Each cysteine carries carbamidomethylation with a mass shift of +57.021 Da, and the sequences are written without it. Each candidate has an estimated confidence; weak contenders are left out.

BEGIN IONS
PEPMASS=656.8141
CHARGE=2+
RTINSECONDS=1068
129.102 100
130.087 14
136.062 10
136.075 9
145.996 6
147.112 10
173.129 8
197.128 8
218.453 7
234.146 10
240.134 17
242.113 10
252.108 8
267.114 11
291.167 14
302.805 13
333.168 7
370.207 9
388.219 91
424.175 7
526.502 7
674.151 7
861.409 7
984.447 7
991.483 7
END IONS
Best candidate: KEYGM[+15.9949]SNVPGSK, probable
Modified residues: oxidation on M5
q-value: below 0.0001
Protein: Periplasmic chaperone PpiD (ppiD, B4EU57)
Precursor neutral mass: 1311.614 Da
Stretches of unproven order: K1-V8
Peak identities:
* 147.112 = y1
* 234.146 = y2
* 291.167 = y3
* 388.219 = y4
* 129.102 = y1-H2O
* 130.087 = y1-NH3
* 370.207 = y4-H2O
* 991.483 = y10-CH4SO
* 240.134 = b2-H2O
* 861.409 = b8-CH4SO
* 197.128 = int. VP
* 242.113 = int. PGS
* 136.075 = Y immonium

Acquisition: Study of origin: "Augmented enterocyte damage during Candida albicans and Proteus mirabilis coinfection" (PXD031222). The study covers Candida albicans and Proteus mirabilis HI4320. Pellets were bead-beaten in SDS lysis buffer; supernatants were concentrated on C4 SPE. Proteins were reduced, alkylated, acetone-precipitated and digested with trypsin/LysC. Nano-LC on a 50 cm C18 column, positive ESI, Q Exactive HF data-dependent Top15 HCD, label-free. Experimental condition: strain: HI4320; medium: KBM cell culture medium; treatment: none (unconditioned medium); time: 5 h. Proteolysis was carried out with trypsin. Acquired on Q Exactive HF.